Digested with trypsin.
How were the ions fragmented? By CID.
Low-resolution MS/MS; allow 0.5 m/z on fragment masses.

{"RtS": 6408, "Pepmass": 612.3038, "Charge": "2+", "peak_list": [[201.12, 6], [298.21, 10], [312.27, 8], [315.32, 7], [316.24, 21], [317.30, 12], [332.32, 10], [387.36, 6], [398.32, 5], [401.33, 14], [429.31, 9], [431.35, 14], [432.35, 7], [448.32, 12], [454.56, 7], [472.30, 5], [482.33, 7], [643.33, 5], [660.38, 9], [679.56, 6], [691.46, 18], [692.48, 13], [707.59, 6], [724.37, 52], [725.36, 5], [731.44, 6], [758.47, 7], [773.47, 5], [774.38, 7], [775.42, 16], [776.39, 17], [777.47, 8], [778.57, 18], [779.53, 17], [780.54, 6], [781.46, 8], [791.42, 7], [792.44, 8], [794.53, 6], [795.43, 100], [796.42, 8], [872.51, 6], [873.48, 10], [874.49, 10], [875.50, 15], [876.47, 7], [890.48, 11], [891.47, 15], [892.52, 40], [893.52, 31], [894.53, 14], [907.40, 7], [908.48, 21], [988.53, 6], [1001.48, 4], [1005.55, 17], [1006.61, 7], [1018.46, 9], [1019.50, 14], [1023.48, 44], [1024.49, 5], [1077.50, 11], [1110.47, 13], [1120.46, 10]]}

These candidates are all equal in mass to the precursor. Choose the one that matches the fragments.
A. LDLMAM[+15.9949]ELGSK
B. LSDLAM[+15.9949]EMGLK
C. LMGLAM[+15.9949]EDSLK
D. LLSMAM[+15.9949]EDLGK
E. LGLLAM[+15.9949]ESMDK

Selected: B, LSDLAM[+15.9949]EMGLK. How many b and y ions does each candidate match? 3 for A, 15 for B, 2 for C, 7 for D and 2 for E.

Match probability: 0.99
Identified fragments: [(201.12, "b2"), (298.21, "b3-H2O"), (316.24, "b3"), (317.30, "y3"), (398.32, "y7++"), (401.33, "a4"), (429.31, "b4"), (431.35, "y4-NH3"), (448.32, "y4"), (472.30, "a5"), (482.33, "b5-H2O"), (724.37, "y6"), (725.36, "y6 13C"), (758.47, "b7-H2O"), (776.39, "b7"), (795.43, "y7"), (796.42, "y7 13C"), (890.48, "y8-H2O"), (891.47, "y8-NH3"), (907.40, "b8"), (908.48, "y8"), (1005.55, "y9-H2O"), (1006.61, "y9-H2O 13C"), (1023.48, "y9"), (1024.49, "y9 13C"), (1077.50, "b10"), (1110.47, "y10")]